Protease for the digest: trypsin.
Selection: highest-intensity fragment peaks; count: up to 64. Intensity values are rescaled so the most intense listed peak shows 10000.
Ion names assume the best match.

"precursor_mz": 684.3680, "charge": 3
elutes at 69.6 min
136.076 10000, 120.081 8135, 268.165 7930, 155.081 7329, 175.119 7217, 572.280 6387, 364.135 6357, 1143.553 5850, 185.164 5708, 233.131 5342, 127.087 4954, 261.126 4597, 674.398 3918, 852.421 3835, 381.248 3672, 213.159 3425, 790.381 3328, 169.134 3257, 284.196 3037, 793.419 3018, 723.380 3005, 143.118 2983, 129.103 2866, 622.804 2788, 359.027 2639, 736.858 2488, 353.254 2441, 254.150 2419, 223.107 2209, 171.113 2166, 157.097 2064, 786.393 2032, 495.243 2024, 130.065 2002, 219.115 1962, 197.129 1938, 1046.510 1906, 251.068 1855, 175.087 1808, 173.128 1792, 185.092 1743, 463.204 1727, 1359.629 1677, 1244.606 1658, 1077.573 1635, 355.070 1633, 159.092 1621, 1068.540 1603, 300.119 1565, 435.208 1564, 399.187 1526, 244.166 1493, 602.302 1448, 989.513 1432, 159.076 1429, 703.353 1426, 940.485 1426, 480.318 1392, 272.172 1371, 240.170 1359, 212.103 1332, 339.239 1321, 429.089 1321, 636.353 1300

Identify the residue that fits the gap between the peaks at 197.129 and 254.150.
Observed 57.021, residue mass 57.021, matched to glycine (G).

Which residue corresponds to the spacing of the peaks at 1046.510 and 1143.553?
The step is 97.043; proline (P) has residue mass 97.053 and matches it.

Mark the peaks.
175.12: y(1) +R
723.38: y(6)
852.42: y(7) +E
495.24: y(8)++ +H
1046.51: y(9) +G
1143.55: y(10) +P
572.28: y(10)++
1244.61: y(11) +T
622.80: y(11)++
1359.63: y(12) +D
736.86: y(13)++ +I
786.39: y(14)++ +V
197.13: b(2) +VP
254.15: b(3) +G
480.32: b(5) +LL
169.13: a(2)
268.17: internal PGL
284.20: internal GLL
381.25: internal PGLL
120.08: imm. F

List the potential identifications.
1. VPGLLVIDTPGHESFSNLR | 99%